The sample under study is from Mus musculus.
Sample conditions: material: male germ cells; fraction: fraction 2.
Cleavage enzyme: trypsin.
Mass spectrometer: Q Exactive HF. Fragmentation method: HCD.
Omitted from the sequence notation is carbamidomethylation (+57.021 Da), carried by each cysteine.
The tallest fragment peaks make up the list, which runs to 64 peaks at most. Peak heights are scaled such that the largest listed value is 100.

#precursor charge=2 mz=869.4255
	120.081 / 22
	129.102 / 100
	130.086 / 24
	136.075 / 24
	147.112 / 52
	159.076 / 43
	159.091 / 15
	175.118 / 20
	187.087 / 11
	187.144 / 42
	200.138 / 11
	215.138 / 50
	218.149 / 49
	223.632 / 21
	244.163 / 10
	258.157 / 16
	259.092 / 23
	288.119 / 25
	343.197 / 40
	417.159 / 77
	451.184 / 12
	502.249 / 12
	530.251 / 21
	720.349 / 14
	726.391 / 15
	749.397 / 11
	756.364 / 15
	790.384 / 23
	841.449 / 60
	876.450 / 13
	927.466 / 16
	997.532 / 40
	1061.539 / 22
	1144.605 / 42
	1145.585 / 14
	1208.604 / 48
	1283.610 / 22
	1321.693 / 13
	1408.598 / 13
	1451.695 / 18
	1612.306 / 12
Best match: TGEEIFGTIGM(+15.99)RPN(+0.98)AK, probability 0.95
Modifications: oxidation on M11 and deamidation on N14 | Bond coverage: 8 of 15 | Protein: Protein arginine N-methyltransferase 1 (Prmt1, Q9JIF0) | Residues: 327-342 | Neutral mass: 1736.836 Da | Order not fixed by the main ion series: T1-G2, G7-I9, G10-N14
Peak labels: 147.112 = y1 | 218.149 = y2 | 790.384 = y7 | 1061.539 = y10 | 1208.604 = y11 | 1321.693 = y12 | 159.076 = b2 | 288.119 = b3 | 417.159 = b4 | 129.102 = y1-H2O | 130.086 = y1-NH3 | 200.138 = y2-H2O | 726.391 = y7-CH4SO | 1144.605 = y11-CH4SO | 120.081 = immonium F